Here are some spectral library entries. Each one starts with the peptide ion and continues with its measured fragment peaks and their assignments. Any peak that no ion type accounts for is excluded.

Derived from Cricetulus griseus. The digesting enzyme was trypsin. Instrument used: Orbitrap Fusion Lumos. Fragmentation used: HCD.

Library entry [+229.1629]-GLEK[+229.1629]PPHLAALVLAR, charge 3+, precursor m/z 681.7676
158.093	12	y1-NH3
175.119	50	y1
229.130	8	y2-NH3
230.171	100	tag ion
287.192	12	b1
372.282	9	a2
400.277	12	b2
443.792	35	b4++
492.320	14	b5++
501.325	10	a3
529.320	34	b3
609.375	35	b7++
642.432	9	y6
665.917	14	b8++
701.436	18	b9++
713.468	31	y7
736.955	24	b10++
793.497	14	b11++
826.553	30	y8
886.577	8	b4
963.612	13	y9
1060.663	27	y10
1157.716	63	y11
Certainty: confident

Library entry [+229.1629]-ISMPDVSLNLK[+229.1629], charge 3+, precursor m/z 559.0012
173.129	10	internal-SL-CO
183.113	3	internal-SL-H2O
200.139	3	internal-LN-CO
201.123	3	internal-SL
213.087	13	internal-PD
228.134	3	internal-LN
230.170	31	tag ion
315.260	8	a1
343.255	15	b1
376.276	53	y1
412.276	4	b2-H2O
430.286	26	b2
489.360	28	y2
533.333	11	a3
543.317	7	b3-H2O
561.327	56	b3
586.376	15	y3-NH3
603.403	44	y3
699.460	4	y4-NH3
716.487	8	y4
773.406	100	b5
786.492	6	y5-NH3
803.519	8	y5
844.481	3	a6
872.475	12	b6
931.512	3	a7
941.496	26	b7-H2O
959.507	15	b7
Certainty: confident

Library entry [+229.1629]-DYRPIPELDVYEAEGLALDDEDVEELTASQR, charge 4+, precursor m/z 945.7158
136.076	23	Y immonium
175.119	20	y1
201.087	10	internal-EA
230.171	57	tag ion
245.077	9	internal-DE
258.109	8	internal-AEG
293.114	7	internal-YE
345.198	26	b1
360.105	11	internal-DDE
390.210	22	y3
455.214	8	internal-PELD
461.247	28	y4
475.132	7	internal-DDED
562.295	32	y5
664.857	100	b9++
675.379	25	y6
714.391	61	b10++
795.923	46	b11++
804.422	27	y7
857.473	7	b5-NH3
860.444	89	b12++
895.963	42	b13++
896.464	50	b13++ M+1
933.465	38	y8
960.484	21	b14++
960.986	32	b14++ M+1
979.988	7	b15-H2O++
988.995	71	b15++
989.496	96	b15++ M+1
1032.534	21	y9
1045.536	11	b16++
1147.560	18	y10
1276.603	11	y11
1328.708	16	b9
1391.629	14	y12
1427.774	7	b10
1428.778	8	b10 M+1
1506.657	18	y13
1619.742	10	y14
Certainty: confident

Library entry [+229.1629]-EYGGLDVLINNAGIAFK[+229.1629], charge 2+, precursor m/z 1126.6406
120.081	4	F immonium
136.076	3	Y immonium
229.093	3	internal-NN
230.170	78	tag ion
300.131	3	internal-NNA
331.218	16	a1
343.162	2	internal-GGLD
357.152	2	internal-NNAG
359.214	40	b1
376.277	36	y1
413.214	2	internal-INNA
494.282	8	a2
522.277	15	b2
523.345	26	y2
579.298	11	b3
594.382	33	y3
608.325	5	a4
636.320	18	b4
707.466	5	y4
721.409	8	a5
749.404	14	b5
764.488	16	y5
835.525	9	y6
846.419	3	b6-H2O
864.431	100	b6
935.504	5	a7
949.569	6	y7
963.500	42	b7
1046.582	3	y8-NH3
1047.586	3	y8-NH3 M+1
1048.591	4	a8
1063.610	10	y8
1076.584	31	b8
1176.696	5	y9
1189.670	7	b9
1289.783	3	y10
1290.783	3	y10 M+1
1303.713	4	b10
1417.754	4	b11
1418.755	5	b11 M+1
1545.813	3	b13
1546.818	4	b13 M+1
Certainty: confident

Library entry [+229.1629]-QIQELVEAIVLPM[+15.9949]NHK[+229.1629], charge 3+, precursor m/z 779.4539
185.165	4	internal-LV-CO
201.087	3	internal-EA
213.160	4	internal-LV
229.119	14	internal-VE
230.171	36	tag ion
245.096	6	internal-PM[+15.9949]
257.171	5	y2++
300.156	5	internal-VEA
314.193	6	y3++
330.235	3	a1
342.203	3	internal-ELV
355.712	6	y4-CH4SO++
358.230	13	b1
376.277	40	y1
387.711	3	y4++
404.238	24	y5-CH4SO++
436.237	22	y5++
471.314	16	b2
513.336	25	y2
599.373	20	b3
610.352	4	y3-NH3
627.378	22	y3
700.421	6	a4
710.416	11	y4-CH4SO
728.415	93	b4
807.469	95	y5-CH4SO
813.505	6	a5
841.499	100	b5
871.467	26	y5
912.573	4	a6
920.553	18	y6-CH4SO
940.568	35	b6
984.552	4	y6
1019.622	8	y7-CH4SO
1069.611	46	b7
1140.648	69	b8
1253.732	16	b9
1352.801	6	b10
Certainty: confident

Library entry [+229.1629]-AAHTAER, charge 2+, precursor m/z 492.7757
157.108	7	y1-H2O
158.092	10	y1-NH3
173.093	8	internal-TA
175.119	100	y1
209.104	9	internal-AH
230.170	62	tag ion
273.212	19	a1
287.135	11	y2-NH3
296.674	26	b4-H2O++
301.208	28	b1
304.161	8	y2
305.680	38	b4++
332.193	12	b5-H2O++
341.198	9	b5++
372.245	44	b2
476.246	10	y4
481.309	26	a3
483.769	15	precursor-H2O++
484.262	13	precursor-NH3++
509.304	46	b3
610.351	20	b4
613.307	13	y5
681.389	11	b5
684.343	21	y6
810.435	15	b6
Certainty: confident